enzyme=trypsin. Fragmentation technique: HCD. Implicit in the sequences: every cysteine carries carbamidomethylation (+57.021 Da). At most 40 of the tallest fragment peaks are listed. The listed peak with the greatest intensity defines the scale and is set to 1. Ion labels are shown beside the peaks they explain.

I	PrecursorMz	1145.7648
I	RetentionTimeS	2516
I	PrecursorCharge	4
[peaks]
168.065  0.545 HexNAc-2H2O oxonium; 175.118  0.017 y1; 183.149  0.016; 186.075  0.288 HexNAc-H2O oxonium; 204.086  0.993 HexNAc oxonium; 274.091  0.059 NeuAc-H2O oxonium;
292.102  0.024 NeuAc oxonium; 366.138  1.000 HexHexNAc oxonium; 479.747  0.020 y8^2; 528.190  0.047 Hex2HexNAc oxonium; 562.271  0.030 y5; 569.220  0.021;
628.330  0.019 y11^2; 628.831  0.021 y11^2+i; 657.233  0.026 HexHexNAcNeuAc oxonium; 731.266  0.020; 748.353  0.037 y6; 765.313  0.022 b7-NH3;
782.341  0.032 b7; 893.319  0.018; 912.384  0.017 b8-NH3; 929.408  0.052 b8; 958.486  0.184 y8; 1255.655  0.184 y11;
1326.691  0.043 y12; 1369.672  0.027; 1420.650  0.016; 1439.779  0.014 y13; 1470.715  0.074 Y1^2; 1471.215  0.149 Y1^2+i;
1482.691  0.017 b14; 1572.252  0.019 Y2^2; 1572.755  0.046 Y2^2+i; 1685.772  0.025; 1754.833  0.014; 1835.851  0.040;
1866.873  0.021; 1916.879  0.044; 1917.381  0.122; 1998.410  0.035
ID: NPNNDQVFPNGTLAPSIPIWGGSWR plus an N-glycan near 1841 Da; its composition is open, taking the precursor as the M+2 isotope peak (confidence 90%)